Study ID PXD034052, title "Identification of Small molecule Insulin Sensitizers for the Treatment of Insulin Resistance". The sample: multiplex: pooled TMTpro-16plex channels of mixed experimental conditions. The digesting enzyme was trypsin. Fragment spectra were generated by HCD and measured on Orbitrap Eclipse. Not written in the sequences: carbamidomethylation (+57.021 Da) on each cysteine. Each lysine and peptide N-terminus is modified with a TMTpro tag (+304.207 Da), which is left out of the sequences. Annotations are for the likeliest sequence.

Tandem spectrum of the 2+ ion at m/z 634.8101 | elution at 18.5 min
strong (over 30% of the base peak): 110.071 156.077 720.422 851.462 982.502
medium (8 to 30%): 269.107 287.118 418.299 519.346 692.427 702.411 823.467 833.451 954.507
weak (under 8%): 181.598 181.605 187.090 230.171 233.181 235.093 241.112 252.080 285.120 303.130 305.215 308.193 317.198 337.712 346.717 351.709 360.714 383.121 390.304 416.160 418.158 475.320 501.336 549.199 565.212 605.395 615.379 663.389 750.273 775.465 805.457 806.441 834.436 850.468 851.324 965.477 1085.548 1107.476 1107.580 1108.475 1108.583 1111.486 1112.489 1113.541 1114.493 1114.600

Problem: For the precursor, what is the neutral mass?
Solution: That works out to 1267.606 Da: (m/z − 1.00728) × 2.

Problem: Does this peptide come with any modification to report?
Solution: No, none to report.

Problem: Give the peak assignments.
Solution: y1 (156.077), y2 (287.118), y3 (418.158), y4 (549.199), y6 (750.273), y7 (851.324), b1 (418.299), b2 (519.346), b4 (720.422), b5 (851.462), b6 (982.502), b7 (1113.541), y2-H2O (269.107), b2-H2O (501.336), b3-H2O (615.379), b4-H2O (702.411), b5-H2O (833.451), b5-NH3 (834.436), b6-NH3 (965.477), a1 (390.304), a3 (605.395), a4 (692.427), a5 (823.467), a6 (954.507), a7 (1085.548), internal TNS-H2O (285.120), internal TNS (303.130), imm H (110.071), intact tag (305.215)

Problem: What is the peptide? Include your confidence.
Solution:
1. LTNSMMMH, 99%

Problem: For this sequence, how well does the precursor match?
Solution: Error in ppm: +0.7 (calculated m/z 634.8097).

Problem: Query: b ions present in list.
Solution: b1, b2, b4, b5, b6 and b7.